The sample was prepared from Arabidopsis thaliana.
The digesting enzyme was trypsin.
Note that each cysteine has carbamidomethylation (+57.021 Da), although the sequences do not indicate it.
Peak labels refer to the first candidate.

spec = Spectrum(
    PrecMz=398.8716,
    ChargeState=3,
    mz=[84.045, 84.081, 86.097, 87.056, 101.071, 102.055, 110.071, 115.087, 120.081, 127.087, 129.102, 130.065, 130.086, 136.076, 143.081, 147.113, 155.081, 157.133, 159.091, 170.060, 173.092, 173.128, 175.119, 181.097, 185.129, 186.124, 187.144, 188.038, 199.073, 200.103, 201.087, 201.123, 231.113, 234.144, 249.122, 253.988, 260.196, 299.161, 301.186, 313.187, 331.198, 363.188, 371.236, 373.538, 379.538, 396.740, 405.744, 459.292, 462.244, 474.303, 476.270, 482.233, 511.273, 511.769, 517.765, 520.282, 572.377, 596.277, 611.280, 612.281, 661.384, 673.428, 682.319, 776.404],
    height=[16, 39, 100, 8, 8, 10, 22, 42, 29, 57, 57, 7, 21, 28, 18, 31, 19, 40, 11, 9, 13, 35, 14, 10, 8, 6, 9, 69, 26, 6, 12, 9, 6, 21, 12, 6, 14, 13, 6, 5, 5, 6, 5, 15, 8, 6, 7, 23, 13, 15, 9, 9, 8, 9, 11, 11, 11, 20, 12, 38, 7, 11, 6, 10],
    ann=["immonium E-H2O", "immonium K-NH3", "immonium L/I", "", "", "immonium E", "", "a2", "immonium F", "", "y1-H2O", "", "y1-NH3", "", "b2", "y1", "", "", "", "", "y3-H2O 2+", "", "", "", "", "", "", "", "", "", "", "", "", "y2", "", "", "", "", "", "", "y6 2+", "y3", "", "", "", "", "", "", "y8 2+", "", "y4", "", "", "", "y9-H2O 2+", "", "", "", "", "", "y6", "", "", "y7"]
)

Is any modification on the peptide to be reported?
Negative.

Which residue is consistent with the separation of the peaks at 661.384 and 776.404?
Gap of 115.020 observed, consistent with residue mass 115.027 for aspartate (D).

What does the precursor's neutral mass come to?
By the relation M = (m/z − 1.00728) × 3, M is 1193.593 Da.

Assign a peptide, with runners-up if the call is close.
#1 AAEFDGKIESK (prob. 99%)

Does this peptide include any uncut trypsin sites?
1, on the C-terminal side of K7.